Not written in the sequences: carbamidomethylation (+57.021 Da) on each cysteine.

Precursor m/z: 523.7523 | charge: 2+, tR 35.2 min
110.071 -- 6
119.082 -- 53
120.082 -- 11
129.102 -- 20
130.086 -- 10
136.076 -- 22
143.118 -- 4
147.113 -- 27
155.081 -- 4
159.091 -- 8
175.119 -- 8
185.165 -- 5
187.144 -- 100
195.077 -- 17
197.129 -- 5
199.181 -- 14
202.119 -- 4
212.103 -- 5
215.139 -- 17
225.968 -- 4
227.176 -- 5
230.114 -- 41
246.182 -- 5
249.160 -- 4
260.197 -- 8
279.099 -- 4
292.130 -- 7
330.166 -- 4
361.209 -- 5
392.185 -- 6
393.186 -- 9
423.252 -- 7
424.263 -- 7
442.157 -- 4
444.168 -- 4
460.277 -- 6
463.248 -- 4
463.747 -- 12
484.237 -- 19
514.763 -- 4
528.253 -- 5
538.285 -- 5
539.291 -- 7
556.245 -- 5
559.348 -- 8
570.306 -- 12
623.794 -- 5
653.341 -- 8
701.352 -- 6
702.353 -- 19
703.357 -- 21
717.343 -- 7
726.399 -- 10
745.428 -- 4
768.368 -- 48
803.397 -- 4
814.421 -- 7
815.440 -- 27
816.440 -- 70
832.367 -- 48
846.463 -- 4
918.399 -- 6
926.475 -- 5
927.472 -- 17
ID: TIDM(+15.99)FTFR
Match confidence: 0.95
Not ruled out: nothing close
Theoretical neutral mass: 1045.4903 Da
Error: -0.2 ppm
Matched intensity: 31%
Cleavages seen: 4 of 7
Peak annotations: y_1 at 175.119, y_4 at 570.306, y_5 at 717.343, y_6 at 832.367, b_2 at 215.139, b_3 at 330.166, y_5-CH4SO at 653.341, y_6-CH4SO at 768.368, b_2-H2O at 197.129, a_2 at 187.144, imm. F at 120.082
Apparently also in the isolation window: EATWVVDVK/2 at m/z 523.78, with y_1 at 147.113, y_2 at 246.182, y_3 at 361.209, y_4 at 460.277, y_5 at 559.348, y_6 at 745.428

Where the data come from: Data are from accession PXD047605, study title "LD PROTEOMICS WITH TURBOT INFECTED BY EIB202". This one is from Scophthalmus maximus. The sample: material: liver lipid droplets; time: 48 hours post-injection; treatment: PBS injection (control). The digestion used trypsin. Spectra were acquired by HCD fragmentation; the instrument was Q Exactive HF.